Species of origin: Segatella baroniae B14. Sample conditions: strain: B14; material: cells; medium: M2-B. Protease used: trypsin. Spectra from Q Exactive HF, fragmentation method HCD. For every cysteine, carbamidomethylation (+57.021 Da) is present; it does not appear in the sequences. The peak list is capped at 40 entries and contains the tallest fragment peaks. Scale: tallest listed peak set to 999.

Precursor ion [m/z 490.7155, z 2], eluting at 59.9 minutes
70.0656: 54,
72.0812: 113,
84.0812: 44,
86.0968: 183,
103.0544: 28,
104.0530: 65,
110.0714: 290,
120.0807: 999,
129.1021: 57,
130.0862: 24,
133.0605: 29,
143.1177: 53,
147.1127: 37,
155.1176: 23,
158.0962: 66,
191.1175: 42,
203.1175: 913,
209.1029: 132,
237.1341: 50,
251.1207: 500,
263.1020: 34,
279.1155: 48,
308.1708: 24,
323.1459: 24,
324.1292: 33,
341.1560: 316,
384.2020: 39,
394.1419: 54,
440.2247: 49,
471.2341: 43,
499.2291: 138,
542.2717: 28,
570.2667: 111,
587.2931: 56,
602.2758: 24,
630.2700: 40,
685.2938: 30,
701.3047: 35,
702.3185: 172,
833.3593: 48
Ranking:
1. FMDFVHAN - 0.99
Mods: none | Chemical formula: C45H61N11O12S | Calculated monoisotopic mass: 979.4222 Da | Precursor mass error: -5.8 ppm | Share of listed intensity explained: 66% | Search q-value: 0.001 | Protein: OmpA-related protein (PBR_2166, D8DWT8) | Organism: Segatella baroniae | Precursor neutral mass: 979.416 Da | Residues whose order the peaks leave open: H6-A7
Peak annotations: 120.0807 (imm F), 251.1207 (a2), 341.1560 (y3), 110.0714 (imm H), 702.3185 (y6), 499.2291 (internal DFVH), 209.1029 (internal HA), 72.0812 (imm V), 570.2667 (y5-NH3), 104.0530 (imm M), 587.2931 (y5), 394.1419 (b3), 237.1341 (internal VH), 440.2247 (y4), 833.3593 (y7), 279.1155 (b2), 384.2020 (internal FVH), 263.1020 (internal DF), 324.1292 (y3-NH3), 685.2938 (y6-NH3), 133.0605 (y1), 323.1459 (y3-H2O), 308.1708 (internal VHA)